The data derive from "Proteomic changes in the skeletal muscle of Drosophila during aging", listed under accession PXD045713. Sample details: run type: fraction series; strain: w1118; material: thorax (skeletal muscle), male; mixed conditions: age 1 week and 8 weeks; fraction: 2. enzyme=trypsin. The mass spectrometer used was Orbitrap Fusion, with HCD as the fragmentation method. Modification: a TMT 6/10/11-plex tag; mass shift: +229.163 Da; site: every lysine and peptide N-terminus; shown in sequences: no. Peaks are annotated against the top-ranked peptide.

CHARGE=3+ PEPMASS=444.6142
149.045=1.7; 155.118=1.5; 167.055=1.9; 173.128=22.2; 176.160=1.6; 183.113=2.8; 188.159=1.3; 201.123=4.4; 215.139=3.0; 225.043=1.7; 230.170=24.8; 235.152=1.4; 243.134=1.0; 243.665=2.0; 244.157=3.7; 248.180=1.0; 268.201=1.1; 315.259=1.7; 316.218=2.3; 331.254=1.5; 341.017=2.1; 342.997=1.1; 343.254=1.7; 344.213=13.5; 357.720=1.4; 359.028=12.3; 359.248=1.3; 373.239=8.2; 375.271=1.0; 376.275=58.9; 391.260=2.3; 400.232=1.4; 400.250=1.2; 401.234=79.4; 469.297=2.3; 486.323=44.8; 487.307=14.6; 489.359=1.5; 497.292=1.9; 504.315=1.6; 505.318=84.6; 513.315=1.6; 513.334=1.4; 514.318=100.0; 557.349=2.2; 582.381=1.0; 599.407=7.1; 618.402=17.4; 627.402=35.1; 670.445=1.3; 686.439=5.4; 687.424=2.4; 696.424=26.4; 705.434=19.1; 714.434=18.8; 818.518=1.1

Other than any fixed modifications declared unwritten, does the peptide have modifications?
No, there is none to report.

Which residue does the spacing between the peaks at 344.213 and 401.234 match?
The step is 57.021; glycine (G) has residue mass 57.021 and matches it.

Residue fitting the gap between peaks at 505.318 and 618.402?
A residue mass of 113.084, that of leucine or isoleucine (L/I), matches the observed gap of 113.084.

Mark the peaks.
376.28 -> y1 +K, 505.32 -> y2 +E, 618.40 -> y3 +L, 705.43 -> y4 +S, 818.52 -> y5 +L, 344.21 -> b1 +N, 401.23 -> b2 +G, 514.32 -> b3 +L, 627.40 -> b4 +L, 714.43 -> b5 +S, 359.25 -> y1-17, 487.31 -> y2-18, 244.16 -> y2-18^2+, 687.42 -> y4-18, 497.29 -> b3-17, 696.42 -> b5-18, 316.22 -> a1, 373.24 -> a2, 486.32 -> a3, 599.41 -> a4, 686.44 -> a5, 173.13 -> int(LS-28), 183.11 -> int(LS-18), 201.12 -> int(LS), 215.14 -> int(LE-28), 243.13 -> int(LE), 230.17 -> whole tag

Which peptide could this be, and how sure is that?
NGLLSLEK - high, 99%

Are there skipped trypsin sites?
No missed cleavages.

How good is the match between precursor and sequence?
Error in ppm: -1.4 (calculated m/z 444.6148).